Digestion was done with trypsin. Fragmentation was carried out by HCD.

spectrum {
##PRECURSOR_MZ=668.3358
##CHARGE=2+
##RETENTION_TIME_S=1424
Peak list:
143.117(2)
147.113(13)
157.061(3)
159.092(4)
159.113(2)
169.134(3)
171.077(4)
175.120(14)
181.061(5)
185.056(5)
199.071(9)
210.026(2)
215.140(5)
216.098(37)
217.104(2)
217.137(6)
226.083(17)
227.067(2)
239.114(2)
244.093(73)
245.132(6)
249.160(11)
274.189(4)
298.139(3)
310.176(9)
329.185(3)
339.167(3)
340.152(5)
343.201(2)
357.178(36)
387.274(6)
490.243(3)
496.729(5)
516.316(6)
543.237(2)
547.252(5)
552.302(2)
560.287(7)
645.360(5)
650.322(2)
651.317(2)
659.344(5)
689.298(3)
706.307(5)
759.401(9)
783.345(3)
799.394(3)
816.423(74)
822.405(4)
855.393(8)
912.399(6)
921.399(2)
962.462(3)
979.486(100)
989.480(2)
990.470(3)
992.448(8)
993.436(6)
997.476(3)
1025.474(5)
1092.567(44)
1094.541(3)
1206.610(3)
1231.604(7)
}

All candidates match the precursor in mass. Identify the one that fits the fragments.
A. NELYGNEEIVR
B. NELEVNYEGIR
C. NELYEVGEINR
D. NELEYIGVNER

Option: A; peptide: NELYGNEEIVR. In terms of matched b and y ions, the counts are 12 for A, 6 for B, 7 for C and 6 for D.

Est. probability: 99%
What each peak is: 175.120 -> y1; 216.098 -> a2; 217.104 -> a2 iso1; 226.083 -> b2-H2O; 227.067 -> b2-NH3; 244.093 -> b2; 274.189 -> y2; 329.185 -> a3; 339.167 -> b3-H2O; 340.152 -> b3-NH3; 357.178 -> b3; 387.274 -> y3; 490.243 -> y8(2+); 516.316 -> y4; 645.360 -> y5; 759.401 -> y6; 799.394 -> y7-NH3; 816.423 -> y7; 962.462 -> y8-NH3; 979.486 -> y8; 1092.567 -> y9